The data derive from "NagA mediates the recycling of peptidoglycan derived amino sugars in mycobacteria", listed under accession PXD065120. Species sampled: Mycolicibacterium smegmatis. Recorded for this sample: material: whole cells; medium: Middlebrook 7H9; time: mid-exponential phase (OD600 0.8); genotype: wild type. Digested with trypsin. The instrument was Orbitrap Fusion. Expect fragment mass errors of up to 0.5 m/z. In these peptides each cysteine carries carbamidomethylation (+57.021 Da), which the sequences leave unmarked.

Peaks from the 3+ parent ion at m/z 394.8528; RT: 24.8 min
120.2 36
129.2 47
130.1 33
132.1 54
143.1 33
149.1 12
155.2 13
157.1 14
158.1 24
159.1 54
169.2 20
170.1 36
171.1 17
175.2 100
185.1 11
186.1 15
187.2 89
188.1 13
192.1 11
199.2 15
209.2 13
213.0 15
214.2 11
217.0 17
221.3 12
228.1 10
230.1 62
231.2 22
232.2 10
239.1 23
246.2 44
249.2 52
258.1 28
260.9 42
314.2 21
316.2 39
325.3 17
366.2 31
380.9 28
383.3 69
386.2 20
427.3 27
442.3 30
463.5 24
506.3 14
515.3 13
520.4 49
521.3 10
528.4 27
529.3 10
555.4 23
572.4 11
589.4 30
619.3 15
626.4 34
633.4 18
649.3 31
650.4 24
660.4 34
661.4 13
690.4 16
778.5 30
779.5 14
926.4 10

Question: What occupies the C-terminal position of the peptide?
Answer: Arginine (R)

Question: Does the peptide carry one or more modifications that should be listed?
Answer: Modifications to report: none.

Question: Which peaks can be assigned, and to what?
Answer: 175.2 y1 | 246.2 y2 | 383.3 y3 | 192.1 y3++ | 520.4 y4 | 260.9 y4++ | 649.3 y5 | 325.3 y5++ | 778.5 y6 | 463.5 y7++ | 258.1 b2 | 230.1 a2 | 120.2 immonium F | 159.1 immonium W | 521.3 y4 isotope | 779.5 y6 isotope

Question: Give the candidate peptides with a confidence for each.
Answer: AWFEEHHAR
Certainty: 0.99
Runners-up: none